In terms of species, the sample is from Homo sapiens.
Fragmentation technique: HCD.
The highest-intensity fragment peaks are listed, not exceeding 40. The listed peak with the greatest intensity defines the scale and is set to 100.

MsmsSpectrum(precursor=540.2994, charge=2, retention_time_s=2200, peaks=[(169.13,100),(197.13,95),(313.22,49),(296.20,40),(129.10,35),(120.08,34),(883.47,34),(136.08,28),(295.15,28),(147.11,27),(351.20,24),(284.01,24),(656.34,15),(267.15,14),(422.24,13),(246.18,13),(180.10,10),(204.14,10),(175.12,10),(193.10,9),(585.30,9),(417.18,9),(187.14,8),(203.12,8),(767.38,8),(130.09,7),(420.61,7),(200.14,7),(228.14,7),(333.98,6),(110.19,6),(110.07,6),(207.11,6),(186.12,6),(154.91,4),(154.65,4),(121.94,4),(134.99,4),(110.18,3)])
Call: PVVQAYAFGK [99%]
Chemical formula: C52H78N12O13
Theoretical neutral mass: 1078.5811 Da
Error: +2.9 ppm
Share of listed intensity explained: 68%
Bonds covered: 8 of 9
Protein: 5'-nucleotidase (NT5E, P21589)
Location: 276-285
Order taken from the database: P1-V2
Fragment assignments:
mz,ion
120.08,Imm-F
129.10,y1-H2O
130.09,y1-NH3
136.08,Imm-Y
147.11,y1
169.13,a2
186.12,y2-H2O
197.13,b2
200.14,VQ-CO internal
204.14,y2
228.14,VQ internal
296.20,b3
351.20,y3
422.24,y4
585.30,y5
656.34,y6
767.38,y7-NH3
883.47,y8